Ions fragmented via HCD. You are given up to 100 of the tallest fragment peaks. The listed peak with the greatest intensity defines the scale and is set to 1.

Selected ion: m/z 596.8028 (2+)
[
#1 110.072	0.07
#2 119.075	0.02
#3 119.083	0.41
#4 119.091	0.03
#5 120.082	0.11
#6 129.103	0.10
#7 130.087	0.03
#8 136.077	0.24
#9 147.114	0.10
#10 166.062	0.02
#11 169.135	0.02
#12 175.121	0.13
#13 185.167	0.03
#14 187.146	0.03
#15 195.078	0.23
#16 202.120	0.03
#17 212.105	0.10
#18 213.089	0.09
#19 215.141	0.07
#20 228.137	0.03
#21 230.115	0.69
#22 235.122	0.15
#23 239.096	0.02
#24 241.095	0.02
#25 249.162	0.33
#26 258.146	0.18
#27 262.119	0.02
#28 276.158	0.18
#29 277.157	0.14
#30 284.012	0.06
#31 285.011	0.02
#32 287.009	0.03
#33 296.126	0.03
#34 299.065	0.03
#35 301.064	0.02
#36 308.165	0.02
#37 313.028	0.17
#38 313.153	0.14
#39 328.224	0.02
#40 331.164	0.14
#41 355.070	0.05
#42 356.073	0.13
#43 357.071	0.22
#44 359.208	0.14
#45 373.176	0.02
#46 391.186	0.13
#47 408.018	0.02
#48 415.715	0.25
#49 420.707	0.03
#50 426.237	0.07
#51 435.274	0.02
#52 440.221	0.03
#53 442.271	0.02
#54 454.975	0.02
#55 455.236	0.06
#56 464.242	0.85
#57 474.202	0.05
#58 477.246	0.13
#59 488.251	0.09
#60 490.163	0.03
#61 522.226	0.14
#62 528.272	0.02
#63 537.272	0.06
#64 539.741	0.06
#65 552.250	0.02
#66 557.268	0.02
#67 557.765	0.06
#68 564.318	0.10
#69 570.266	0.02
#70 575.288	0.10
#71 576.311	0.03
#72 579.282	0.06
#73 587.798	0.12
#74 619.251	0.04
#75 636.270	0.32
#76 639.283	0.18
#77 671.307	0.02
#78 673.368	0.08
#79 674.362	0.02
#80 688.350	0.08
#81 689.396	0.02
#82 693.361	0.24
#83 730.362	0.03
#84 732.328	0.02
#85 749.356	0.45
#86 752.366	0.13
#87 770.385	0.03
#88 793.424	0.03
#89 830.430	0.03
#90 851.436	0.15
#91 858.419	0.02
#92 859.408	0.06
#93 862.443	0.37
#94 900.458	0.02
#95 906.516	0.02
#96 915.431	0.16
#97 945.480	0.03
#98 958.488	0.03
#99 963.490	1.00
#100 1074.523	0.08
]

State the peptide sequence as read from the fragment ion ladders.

At charge 2+, a precursor m/z of 596.8028 gives a neutral mass of 1191.591 Da.

y-ion ladder, read starting at the C-terminus, from H2O plus a proton (19.018):
y1 147.114: +128.096 = K
y2 276.158: +129.044 = maybe E
y3 391.186: +115.028 = D
y4 522.226: +131.040 = M
y5 636.270: +114.044 = N
y6 749.356: +113.086 = L/I
y7 862.443: +113.087 = L/I
y8 963.490: +101.047 = T
From the final y ion to the whole peptide (MH+): 229.11 = possibly Q + T (order not shown)

The b ions, taken from the N-terminus, build up from a proton (1.007):
b2 230.115: +229.108 = possibly Q + T (order not shown)
b3 331.164: +101.049 = T

Putting the steps together: [229.108]TLLNMD[129.044]K. This is not a full sequence. L is written for L/I.

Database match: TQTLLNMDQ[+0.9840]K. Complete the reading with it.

229.108 Da is TQ, whose residues add up to 229.106.
129.044 Da is Q[+0.9840], whose residues add up to 129.043.
Peptide mass: 1191.581 Da (calculated).

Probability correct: 0.99
Labelled peaks: 129.103 y1-18, 130.087 y1-17, 147.114 y1, 202.120 a2, 212.105 b2-18, 213.089 b2-17, 230.115 b2, 258.146 y2-18, 276.158 y2, 313.153 b3-18, 328.224 int TLL, 331.164 b3, 373.176 y3-18, 391.186 y3, 426.237 b4-18, 442.271 int TLLN, 490.163 int NMDQ[+0.9840], 522.226 y4, 537.272 y9-18^2+, 587.798 precursor-18^2+, 619.251 y5-17, 636.270 y5, 732.328 y6-17, 749.356 y6, 862.443 y7, 945.480 y8-18, 963.490 y8, 1074.523 y9-17